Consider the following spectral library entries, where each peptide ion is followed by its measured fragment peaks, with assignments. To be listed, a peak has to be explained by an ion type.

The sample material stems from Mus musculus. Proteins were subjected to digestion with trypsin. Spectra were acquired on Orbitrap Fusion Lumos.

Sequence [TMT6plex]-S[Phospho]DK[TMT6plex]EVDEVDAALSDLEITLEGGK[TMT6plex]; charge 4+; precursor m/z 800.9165
1342.72|3 "b8-H3PO4"
1128.04|10 "b16++"
1114.61|2 "b6-H3PO4"
1079.05|12 "b16-H3PO4++"
1075.62|2 "y8"
1064.02|8 "b15++ iso1"
1063.52|5 "b15++"
1014.53|5 "b15-H3PO4++"
1006.98|46 "b14++"
997.97|8 "b14-H2O++"
957.99|28 "b14-H3PO4++"
946.58|6 "y7"
940.46|7 "b13-H2O++"
905.95|15 "b12++"
900.47|3 "b13-H3PO4++"
856.96|7 "b12-H3PO4++"
849.40|79 "b11++"
840.40|2 "b11-H2O++"
833.49|25 "y6"
815.48|2 "y6-H2O"
813.89|51 "b10++"
804.88|3 "b10-H2O++"
778.37|47 "b9++"
769.36|3 "b9-H2O++"
764.90|14 "b10-H3PO4++"
732.44|21 "y5"
729.38|17 "b9-H3PO4++"
720.85|13 "b8++"
671.87|3 "b8-H3PO4++"
671.32|16 "b7++"
622.33|3 "b7-H3PO4++"
619.36|69 "y4"
606.80|11 "b6++"
601.35|10 "y4-H2O"
557.81|6 "b6-H3PO4++"
549.29|9 "b5++"
512.20|8 "b2"
499.75|5 "b4++"
490.32|100 "y3"
445.19|3 "int. SDLE"
433.30|28 "y2"
414.22|3 "b2-H3PO4"
376.28|19 "y1"
358.16|3 "int. DLE"
344.18|3 "int. EIT"
326.17|4 "int. EIT-H2O"
316.15|5 "int. LSD"
298.14|4 "int. LSD-H2O"
258.11|3 "int. DAA"
243.13|11 "int. LE"
230.17|18 "whole tag"
229.12|4 "int. EV"
225.12|4 "int. LE-H2O"
215.14|14 "int. IT"
201.12|8 "int. LS"
197.13|7 "int. IT-H2O"
187.14|11 "int. IT-CO"
173.13|2 "int. LS-CO"
102.05|4 "Imm-E"
Estimated probability: 0.98